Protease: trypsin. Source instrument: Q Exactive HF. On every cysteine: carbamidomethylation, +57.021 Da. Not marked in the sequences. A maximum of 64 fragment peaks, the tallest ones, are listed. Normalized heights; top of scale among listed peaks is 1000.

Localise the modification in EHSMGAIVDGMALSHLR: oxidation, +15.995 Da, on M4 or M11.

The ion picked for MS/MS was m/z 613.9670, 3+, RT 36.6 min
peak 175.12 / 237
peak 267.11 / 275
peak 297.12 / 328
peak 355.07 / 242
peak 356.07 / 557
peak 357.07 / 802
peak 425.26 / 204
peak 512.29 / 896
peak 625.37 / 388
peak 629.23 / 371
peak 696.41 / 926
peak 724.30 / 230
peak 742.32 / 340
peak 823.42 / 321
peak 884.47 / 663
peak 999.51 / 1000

It sits on M4: EHSM(ox)GAIVDGMALSHLR. The modification must be on M4, not on M11, to fit b6 at 629.23, y8 at 884.47 and y9 at 999.51.

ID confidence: 0.99
Fragment ions: 999.51: y9; 696.41: y6; 512.29: y4; 884.47: y8; 625.37: y5; 629.23: b6; 742.32: b7; 267.11: b2; 175.12: y1; 724.30: b7-H2O; 425.26: y3